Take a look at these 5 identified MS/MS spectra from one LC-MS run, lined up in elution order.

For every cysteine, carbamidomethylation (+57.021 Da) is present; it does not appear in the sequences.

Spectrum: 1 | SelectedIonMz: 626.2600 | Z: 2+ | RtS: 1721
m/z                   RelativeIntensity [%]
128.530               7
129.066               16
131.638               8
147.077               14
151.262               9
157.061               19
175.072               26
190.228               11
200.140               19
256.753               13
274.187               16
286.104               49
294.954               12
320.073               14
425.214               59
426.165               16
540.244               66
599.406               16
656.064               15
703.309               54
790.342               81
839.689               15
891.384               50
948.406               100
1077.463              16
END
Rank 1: SSQ(+0.98)GTSYDSYR - 0.99
Bonds covered: 7 of 10; Organism: Homo sapiens
Explained peaks: y3 (425.214) | y4 (540.244) | y5 (703.309) | y6 (790.342) | y7 (891.384) | y8 (948.406) | y9 (1077.463) | b2 (175.072) | b2-H2O (157.061) | b3-H2O (286.104) | a2 (147.077)

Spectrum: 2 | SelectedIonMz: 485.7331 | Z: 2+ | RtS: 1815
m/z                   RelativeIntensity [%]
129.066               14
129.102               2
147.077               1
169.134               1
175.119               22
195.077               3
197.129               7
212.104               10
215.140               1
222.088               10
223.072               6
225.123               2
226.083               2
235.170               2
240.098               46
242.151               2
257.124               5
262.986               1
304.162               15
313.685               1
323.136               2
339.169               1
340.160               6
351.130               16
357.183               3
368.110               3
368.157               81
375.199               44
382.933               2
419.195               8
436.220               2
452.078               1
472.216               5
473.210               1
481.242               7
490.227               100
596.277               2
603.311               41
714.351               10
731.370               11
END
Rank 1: (-17.03)-QQQLDAER - 0.99
Bonds covered: 6 of 7; Organism: Homo sapiens
Explained peaks: y1 (175.119) | y2 (304.162) | y3 (375.199) | y4 (490.227) | y5 (603.311) | y6 (731.370) | b2 (240.098) | b3 (368.157) | b4 (481.242) | y4-H2O (472.216) | b2-H2O (222.088) | b2-NH3 (223.072) | b3-NH3 (351.130) | a2 (212.104) | a3 (340.160) | int(QL) (242.151) | int(QQ) (257.124)

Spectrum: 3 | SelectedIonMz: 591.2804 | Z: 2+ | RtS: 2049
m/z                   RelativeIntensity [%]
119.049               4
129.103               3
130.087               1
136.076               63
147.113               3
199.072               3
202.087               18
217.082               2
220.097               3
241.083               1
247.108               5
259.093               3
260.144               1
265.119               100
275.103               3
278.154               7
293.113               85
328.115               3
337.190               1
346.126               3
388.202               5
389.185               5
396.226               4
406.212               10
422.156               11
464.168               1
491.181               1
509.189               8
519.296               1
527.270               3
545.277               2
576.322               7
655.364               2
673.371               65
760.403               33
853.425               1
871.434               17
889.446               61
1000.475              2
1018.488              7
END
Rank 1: YQ(+0.98)ESPGIQMK - 0.99
Bonds covered: 9 of 9; Organism: Homo sapiens
Explained peaks: y1 (147.113) | y2 (278.154) | y3 (406.212) | y4 (519.296) | y5 (576.322) | y6 (673.371) | y6 2+ (337.190) | y7 (760.403) | y8 (889.446) | y9 (1018.488) | b2 (293.113) | b3 (422.156) | b4 (509.189) | y1-H2O (129.103) | y1-NH3 (130.087) | y2-H2O (260.144) | y3-H2O (388.202) | y3-NH3 (389.185) | y8-H2O (871.434) | y9-H2O (1000.475) | b2-H2O (275.103) | b4-H2O (491.181) | a2 (265.119) | int(ES-H2O) (199.072) | int(ES) (217.082) | int(Q(+0.98)E-H2O) (241.083) | int(Q(+0.98)E) (259.093) | int(Q(+0.98)ES-H2O) (328.115) | int(Q(+0.98)ES) (346.126) | int(PGIQ) (396.226) | imm. Y (136.076)

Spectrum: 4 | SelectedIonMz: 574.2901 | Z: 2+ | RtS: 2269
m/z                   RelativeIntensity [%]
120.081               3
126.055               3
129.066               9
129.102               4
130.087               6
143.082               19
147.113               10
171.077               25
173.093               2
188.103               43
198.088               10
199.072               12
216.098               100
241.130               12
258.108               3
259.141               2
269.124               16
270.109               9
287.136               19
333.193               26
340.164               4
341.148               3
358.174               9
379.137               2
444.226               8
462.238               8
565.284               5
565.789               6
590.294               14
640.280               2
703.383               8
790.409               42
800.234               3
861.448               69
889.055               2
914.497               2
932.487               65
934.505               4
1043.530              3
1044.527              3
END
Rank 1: NTAASLQQ(+0.98)WK - 0.95; else NTAASLQ(+0.98)QWK - 0.05
Bonds covered: 8 of 9; Organism: Homo sapiens
Explained peaks, taking the likeliest candidate: y1 (147.113) | y2 (333.193) | y3 (462.238) | y4 (590.294) | y5 (703.383) | y6 (790.409) | y7 (861.448) | y8 (932.487) | b2 (216.098) | b3 (287.136) | b4 (358.174) | y1-H2O (129.102) | y1-NH3 (130.087) | y3-H2O (444.226) | b2-H2O (198.088) | b2-NH3 (199.072) | b3-H2O (269.124) | b3-NH3 (270.109) | b4-H2O (340.164) | b4-NH3 (341.148) | a2 (188.103) | a3 (259.141) | p-H2O 2+ (565.284) | int(AA) (143.082) | int(TA) (173.093) | int(QQ(+0.98)) (258.108) | p-H2O 2+ iso1 (565.789)

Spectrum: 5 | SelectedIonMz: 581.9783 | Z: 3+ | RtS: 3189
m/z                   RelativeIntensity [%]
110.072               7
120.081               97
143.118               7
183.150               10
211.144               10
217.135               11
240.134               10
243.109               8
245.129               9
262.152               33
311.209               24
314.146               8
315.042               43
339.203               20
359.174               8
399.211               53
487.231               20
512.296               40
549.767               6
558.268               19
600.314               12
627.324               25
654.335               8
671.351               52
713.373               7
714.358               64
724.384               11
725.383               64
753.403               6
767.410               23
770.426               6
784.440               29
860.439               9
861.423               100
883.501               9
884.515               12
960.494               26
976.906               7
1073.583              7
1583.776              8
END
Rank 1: IPFNQALVFSN(+0.98)LHSR - 0.99
Bonds covered: 10 of 14; Organism: Homo sapiens
Explained peaks: y2 (262.152) | y3 (399.211) | y4 (512.296) | y5 (627.324) | y6 (714.358) | y7 (861.423) | y8 (960.494) | y9 (1073.583) | b2 (211.144) | b5 (600.314) | b6 (671.351) | b7 (784.440) | b8 (883.501) | y2-NH3 (245.129) | b6-NH3 (654.335) | b7-NH3 (767.410) | a2 (183.150) | int(NQ) (243.109) | int(NQA) (314.146) | int(PFN) (359.174) | int(PFNQ) (487.231) | int(PFNQA) (558.268) | imm. H (110.072) | imm. F (120.081)

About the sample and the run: Sample: Homo sapiens. Peptides were generated by digestion with trypsin. Method used for fragmentation: HCD.